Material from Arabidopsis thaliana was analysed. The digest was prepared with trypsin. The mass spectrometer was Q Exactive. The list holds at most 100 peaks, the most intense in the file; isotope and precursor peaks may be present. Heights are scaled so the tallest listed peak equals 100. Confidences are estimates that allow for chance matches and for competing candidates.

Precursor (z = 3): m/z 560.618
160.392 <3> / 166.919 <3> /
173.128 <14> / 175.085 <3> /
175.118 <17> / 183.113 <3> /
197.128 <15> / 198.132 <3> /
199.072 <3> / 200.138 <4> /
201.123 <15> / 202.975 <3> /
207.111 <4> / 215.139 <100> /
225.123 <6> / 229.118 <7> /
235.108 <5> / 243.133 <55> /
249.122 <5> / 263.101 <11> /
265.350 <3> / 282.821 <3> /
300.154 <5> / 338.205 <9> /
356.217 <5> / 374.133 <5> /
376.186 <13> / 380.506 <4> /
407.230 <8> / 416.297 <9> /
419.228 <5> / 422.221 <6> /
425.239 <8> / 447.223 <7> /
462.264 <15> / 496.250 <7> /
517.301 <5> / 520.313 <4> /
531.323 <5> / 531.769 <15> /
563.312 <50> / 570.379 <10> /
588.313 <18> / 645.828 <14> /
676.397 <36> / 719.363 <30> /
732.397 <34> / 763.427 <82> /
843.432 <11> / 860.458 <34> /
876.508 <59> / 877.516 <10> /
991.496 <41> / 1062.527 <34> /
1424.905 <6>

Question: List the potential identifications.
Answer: LEFDLAMQSNDLKR
Certainty: 99%
Runners-up: none

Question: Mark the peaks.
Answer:
175.118: y1
200.138: y3-17^2+
201.123: int. DL-28
215.139: a2
225.123: b2-18
229.118: int. DL
235.108: int. FD-28
243.133: b2
263.101: int. FD
300.154: int. DLA
376.186: int. FDL
416.297: y3
422.221: y7-17^2+
447.223: int. FDLA
496.250: y8^2+
531.323: y4
531.769: y9^2+
588.313: y10^2+
645.828: y11^2+
719.363: y12^2+
732.397: y6
843.432: y7-17
860.458: y7
991.496: y8
1062.527: y9

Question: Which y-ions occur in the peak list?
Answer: y1, y3, y4, y6, y7, y8, y9, y10, y11 and y12.

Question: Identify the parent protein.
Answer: Transducin/WD40 repeat-like superfamily protein (TWD40-2, F4KIH8), residues 951 to 964 (other genes whose proteins hold it: 6).

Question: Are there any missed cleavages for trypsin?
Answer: 1 left uncut: after K13.